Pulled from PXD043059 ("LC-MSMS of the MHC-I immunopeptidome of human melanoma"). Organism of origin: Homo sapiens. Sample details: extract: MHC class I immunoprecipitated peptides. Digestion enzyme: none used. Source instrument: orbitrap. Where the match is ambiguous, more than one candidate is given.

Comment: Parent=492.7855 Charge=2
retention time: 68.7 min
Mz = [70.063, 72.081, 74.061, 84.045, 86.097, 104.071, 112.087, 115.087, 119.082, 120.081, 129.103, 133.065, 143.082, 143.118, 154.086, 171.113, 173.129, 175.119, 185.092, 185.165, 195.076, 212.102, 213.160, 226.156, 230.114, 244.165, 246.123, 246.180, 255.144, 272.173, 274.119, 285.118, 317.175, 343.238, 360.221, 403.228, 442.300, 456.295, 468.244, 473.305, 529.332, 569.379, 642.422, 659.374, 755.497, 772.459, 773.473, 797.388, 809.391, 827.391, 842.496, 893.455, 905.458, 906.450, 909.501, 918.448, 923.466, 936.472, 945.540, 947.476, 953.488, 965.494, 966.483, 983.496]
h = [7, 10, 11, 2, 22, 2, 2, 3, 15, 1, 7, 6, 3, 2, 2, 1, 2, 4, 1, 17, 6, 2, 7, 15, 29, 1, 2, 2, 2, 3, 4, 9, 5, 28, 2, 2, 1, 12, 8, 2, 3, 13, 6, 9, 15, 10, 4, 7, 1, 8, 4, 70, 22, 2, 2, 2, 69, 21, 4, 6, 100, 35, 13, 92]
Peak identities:
mz,ion
175.119,y_1 +R
272.173,y_2 +P
456.295,y_4 +IA
569.379,y_5 +L
842.496,y_7 +SW
143.082,b_2 +AA
230.114,b_3 +S
255.144,y_2-NH3
212.102,b_3-H2O
115.087,a_2
86.097,imm(L/I)
112.087,imm(R-NH3)
Proposed peptide: AASWLIAPR 0.90
Elemental formula: C46H73N13O11
Calculated mass: 983.5553 Da
Mass error: +1.2 ppm
Bond coverage: 6 of 8
From protein: Chondroitin sulfate synthase 3 (CHSY3, Q70JA7)
Protein positions: 22-30
Organism: Homo sapiens
Residues whose order the peaks leave open: I6-A7